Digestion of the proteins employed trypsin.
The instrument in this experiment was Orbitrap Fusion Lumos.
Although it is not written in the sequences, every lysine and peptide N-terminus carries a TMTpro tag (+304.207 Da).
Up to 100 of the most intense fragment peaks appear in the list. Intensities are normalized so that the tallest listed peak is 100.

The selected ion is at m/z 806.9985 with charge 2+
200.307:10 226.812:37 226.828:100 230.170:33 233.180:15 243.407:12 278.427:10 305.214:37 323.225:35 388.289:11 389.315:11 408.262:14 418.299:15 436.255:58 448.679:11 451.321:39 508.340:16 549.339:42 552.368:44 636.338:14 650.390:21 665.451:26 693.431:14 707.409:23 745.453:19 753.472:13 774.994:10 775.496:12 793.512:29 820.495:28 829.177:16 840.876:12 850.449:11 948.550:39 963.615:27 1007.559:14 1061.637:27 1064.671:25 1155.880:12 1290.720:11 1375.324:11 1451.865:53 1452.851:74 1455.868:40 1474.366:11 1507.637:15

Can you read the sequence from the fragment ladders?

The precursor ion (m/z 806.9985, charge 2+) has a neutral mass of 1611.982 Da.

y series (read from the C-terminus; start 19.018, water plus a proton):
y1 451.321: +432.303 = K(+304.21)
y2 552.368: +101.047 = T
y3 665.451: +113.083 = L/I
y4 793.512: +128.061 = Q
y6 963.615: +170.103 = possibly A + V, or G + L/I
y7 1064.671: +101.056 = T
Taking the last y ion from MH+ leaves 548.32 = possibly F + P, or L/I + M, after taking off the terminal +304.21

In the b series, reading runs from the N-terminus and begins at a proton (1.007):
b1 436.255: +435.248 = M with the terminal +304.21
b2 549.339: +113.084 = L/I
b3 650.390: +101.051 = T
b4 707.409: +57.019 = G
b5 820.495: +113.086 = L/I
b6 948.550: +128.055 = Q
b7 1061.637: +113.087 = L/I
Delta (MH+ - H2O - last b): 533.34 = possibly K(+304.21) + T

It matches MITGIQITK, which is 1611.988 Da by calculation. These steps cannot tell L from I.

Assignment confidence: confident, 99%
Interpreted peaks: cleaved tag 305.21, a1 408.26, b1 436.26, y1 451.32, b2 549.34, y2 552.37, b3 650.39, y3 665.45, b4 707.41, y4-H2O 775.50, y4 793.51, b5 820.50, b6 948.55, y6 963.62, b7 1061.64, y7 1064.67